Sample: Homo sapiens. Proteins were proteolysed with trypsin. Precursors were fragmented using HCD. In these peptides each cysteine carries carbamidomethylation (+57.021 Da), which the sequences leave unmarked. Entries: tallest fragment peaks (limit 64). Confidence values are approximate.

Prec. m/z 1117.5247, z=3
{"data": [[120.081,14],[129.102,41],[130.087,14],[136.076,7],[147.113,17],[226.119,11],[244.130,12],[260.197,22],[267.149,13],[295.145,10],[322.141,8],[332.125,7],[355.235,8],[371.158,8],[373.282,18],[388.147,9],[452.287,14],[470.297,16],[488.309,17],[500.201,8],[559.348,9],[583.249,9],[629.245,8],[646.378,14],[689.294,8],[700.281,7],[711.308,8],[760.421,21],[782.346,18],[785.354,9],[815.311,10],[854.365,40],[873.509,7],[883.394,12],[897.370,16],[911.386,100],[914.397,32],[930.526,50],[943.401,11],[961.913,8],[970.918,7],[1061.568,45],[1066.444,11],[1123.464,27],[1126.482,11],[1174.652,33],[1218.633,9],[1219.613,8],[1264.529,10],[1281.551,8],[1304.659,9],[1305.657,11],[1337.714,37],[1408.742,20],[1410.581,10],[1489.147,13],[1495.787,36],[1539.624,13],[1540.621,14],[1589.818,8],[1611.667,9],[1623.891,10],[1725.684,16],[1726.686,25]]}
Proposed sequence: QREEQAEPDGTEEADK[Acetyl]SAYLMGLNSADLLK
Estimated confidence: fairly confident, 85%
Other contenders: [Acetyl]-QREEQAEPDGTEEADKSAYLMGLNSADLLK [doubtful, 5%]
Modifications: acetylation on K16
Mass error: -2.9 ppm
Bonds covered: 14 of 29
Source protein: Myosin-7 (MYH7, P12883)
Peak assignments, taking the likeliest candidate: 129.102 [y1-H2O], 130.087 [y1-NH3], 136.076 [imm(Y)], 147.113 [y1], 260.197 [y2], 322.141 [int. SAY], 371.158 [int. PDGT], 373.282 [y3], 388.147 [int. NSAD], 470.297 [y4-H2O], 488.309 [y4], 500.201 [int. PDGTE], 559.348 [y5], 629.245 [int. PDGTEE], 646.378 [y6], 760.421 [y7], 854.365 [b7-NH3], 873.509 [y8], 930.526 [y9], 1061.568 [y10], 1066.444 [b9-NH3], 1123.464 [b10-NH3], 1174.652 [y11], 1337.714 [y12], 1408.742 [y13], 1495.787 [y14]